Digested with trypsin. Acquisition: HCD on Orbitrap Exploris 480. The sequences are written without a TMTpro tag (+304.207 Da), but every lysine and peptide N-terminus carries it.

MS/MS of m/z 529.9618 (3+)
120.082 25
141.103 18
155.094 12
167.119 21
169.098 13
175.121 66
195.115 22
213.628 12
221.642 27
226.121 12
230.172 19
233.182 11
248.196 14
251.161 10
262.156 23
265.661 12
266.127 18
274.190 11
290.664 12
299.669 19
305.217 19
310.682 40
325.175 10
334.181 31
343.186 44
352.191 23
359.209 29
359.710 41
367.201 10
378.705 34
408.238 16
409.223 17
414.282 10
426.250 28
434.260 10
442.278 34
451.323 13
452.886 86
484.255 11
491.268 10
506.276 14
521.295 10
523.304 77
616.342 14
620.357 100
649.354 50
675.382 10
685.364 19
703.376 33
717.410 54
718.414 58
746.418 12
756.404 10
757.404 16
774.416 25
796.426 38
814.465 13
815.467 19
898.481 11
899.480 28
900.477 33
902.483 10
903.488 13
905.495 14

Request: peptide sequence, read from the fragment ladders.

The 3+ precursor at m/z 529.9618 corresponds to a neutral mass of 1586.864 Da.

For the y series, read from the C-terminus and start from water plus a proton (19.018):
y1 175.121: +156.103 = R
y(n) 426.250: +251.129 = a gap, left open
y(n) 523.304: +97.054 = P
y(n) 620.357: +97.053 = P
y(n) 717.410: +97.053 = P
y(n) 814.465: +97.055 = P
MH+ exceeds the last y ion by 773.41, corresponding to a gap, left open

Start at 1.007 (a proton) and follow the b series from the N-terminus:
b1 442.278: +441.271 = H with the terminal +304.21
b3 616.342: +174.064 = a gap (could be A + C, or S + S, in either order)
b4 703.376: +87.034 = S
b5 774.416: +71.040 = A

So far the sequence reads H[gap 174.064]SAPPPP[gap 251.129]R, with masses in place of the unread parts.

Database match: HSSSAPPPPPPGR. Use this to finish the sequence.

The gap of 174.064 is SS, calculated 174.064.
The gap of 251.129 is PPG, calculated 251.127.
Peptide mass: 1586.849 Da (calculated).

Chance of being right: 0.99
Fragment assignments:
175.121	y1 +R
426.250	y4 +PPG
213.628	y4^2
523.304	y5 +P
262.156	y5^2
620.357	y6 +P
310.682	y6^2
717.410	y7 +P
359.209	y7^2
814.465	y8 +P
442.278	b1 +H
221.642	b1^2
616.342	b3 +SS
703.376	b4 +S
352.191	b4^2
774.416	b5 +A
408.238	y4-18
409.223	y4-17
506.276	y5-17
299.669	b3-18^2
685.364	b4-18
343.186	b4-18^2
756.404	b5-18
378.705	b5-18^2
414.282	a1
675.382	a4
746.418	a5
141.103	internal-AP-28
167.119	internal-PP-28
169.098	internal-AP
195.115	internal-PP
305.217	tag ion